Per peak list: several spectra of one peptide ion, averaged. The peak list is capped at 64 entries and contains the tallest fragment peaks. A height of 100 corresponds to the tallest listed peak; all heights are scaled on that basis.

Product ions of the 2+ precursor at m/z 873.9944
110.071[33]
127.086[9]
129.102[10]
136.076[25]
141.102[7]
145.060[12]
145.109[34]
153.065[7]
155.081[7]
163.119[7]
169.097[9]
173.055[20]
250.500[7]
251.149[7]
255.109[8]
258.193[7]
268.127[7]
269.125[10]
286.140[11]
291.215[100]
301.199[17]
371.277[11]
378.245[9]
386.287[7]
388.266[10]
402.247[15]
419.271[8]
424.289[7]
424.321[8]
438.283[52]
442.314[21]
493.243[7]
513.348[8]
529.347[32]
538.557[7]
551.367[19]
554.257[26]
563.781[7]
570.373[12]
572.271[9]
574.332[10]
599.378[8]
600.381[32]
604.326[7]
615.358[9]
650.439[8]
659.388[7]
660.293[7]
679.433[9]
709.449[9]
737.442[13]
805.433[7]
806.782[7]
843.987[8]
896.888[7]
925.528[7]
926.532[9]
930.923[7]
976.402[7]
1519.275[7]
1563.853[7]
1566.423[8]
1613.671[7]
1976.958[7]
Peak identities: 291.215: y1, 438.283: y2, 551.367: y3, 650.439: y4, 925.528: y7, 258.193: b1, 371.277: b2, 442.314: b3, 513.348: b4, 570.373: b5, 110.071: imm. H, 145.109: tag ion
Peptide matches:
- [iTRAQ4plex]-LIAAGHDSGMVIFK[iTRAQ4plex] [99%]
Elemental formula: C74[13C]6H131N19[15N]2O20S
Theoretical neutral mass: 1745.9742 Da
Bonds covered: 10 of 13

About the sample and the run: The analysed material came from Plasmodium falciparum. Fragmentation = HCD.